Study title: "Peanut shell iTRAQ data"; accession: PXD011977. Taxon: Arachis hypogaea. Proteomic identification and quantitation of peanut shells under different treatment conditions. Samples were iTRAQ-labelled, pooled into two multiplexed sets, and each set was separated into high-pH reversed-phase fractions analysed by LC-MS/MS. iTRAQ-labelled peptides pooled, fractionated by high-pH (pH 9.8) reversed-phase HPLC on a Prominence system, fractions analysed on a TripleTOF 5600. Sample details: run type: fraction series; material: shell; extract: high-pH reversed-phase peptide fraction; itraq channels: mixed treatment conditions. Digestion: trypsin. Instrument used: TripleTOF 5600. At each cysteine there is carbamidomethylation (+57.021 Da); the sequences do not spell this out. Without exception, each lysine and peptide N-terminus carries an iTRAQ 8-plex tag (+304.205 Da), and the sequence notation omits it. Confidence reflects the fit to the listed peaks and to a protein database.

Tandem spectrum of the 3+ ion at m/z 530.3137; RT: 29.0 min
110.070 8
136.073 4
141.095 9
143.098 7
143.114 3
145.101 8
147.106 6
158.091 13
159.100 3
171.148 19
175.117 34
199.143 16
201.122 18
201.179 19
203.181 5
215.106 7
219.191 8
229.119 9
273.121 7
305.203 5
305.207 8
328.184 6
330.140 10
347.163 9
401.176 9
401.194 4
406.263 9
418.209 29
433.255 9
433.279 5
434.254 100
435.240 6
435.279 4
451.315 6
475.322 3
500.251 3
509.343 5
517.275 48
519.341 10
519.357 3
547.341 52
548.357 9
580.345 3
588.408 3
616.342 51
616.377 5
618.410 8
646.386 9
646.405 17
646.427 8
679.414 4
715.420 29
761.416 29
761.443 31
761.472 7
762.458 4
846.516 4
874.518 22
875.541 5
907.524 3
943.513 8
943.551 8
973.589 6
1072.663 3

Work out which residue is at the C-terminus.
That is arginine (R).

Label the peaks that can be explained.
* 175.117 = y1 +R
* 418.209 = y4 +GAD
* 517.275 = y5 +V
* 616.342 = y6 +V
* 715.420 = y7 +V
* 433.279 = b2 +AG
* 874.518 = b6
* 973.589 = b7 +V
* 1072.663 = b8 +V
* 158.091 = y1-NH3
* 273.121 = y2-NH3
* 401.176 = y4-NH3
* 500.251 = y5-NH3
* 846.516 = a6

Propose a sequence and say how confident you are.
AGRVDAVVVGADR
Conf.: high, 90%

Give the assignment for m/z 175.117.
The ion y1 gives the peak at m/z 175.117; it corresponds to the last residue (R), charge 1+.

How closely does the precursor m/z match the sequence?
The m/z should be 530.3073 in theory, so the error is +12.1 ppm.

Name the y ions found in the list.
y1, y4, y5, y6 and y7.